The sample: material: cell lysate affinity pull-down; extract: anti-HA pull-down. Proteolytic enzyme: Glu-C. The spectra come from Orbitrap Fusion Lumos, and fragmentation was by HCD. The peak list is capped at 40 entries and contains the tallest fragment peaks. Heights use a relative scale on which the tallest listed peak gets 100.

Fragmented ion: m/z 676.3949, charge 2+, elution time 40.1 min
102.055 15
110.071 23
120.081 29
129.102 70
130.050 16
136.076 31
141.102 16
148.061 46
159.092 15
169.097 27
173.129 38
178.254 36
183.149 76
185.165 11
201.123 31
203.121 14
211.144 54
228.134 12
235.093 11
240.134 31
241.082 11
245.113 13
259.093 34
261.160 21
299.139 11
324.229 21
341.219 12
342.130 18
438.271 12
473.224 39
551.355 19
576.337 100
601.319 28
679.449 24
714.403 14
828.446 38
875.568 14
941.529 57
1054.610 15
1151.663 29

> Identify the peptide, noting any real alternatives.
VTPLLNLKPVEE - very strong, 99%

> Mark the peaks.
y10++ = 576.337; internal PL-CO = 183.149; y8+ = 941.529; internal PL = 211.144; y1+ = 148.061; y4+ = 473.224; a2+ = 173.129; y7+ = 828.446; y2-H2O+ = 259.093; b2+ = 201.123; y10+ = 1151.663; y5+ = 601.319; internal PLLNLK = 679.449; internal PLL = 324.229; internal PLLNL = 551.355; y1-H2O+ = 130.050; imm E = 102.055; y9+ = 1054.610; y6+ = 714.403; internal PLLN = 438.271; internal LLN = 341.219; internal LN = 228.134

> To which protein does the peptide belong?
Survival of motor neuron-related-splicing factor 30 (SMNDC1, O75940), residues 116 to 127.

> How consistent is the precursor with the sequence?
-0.5 ppm, based on a calculated m/z of 676.3952.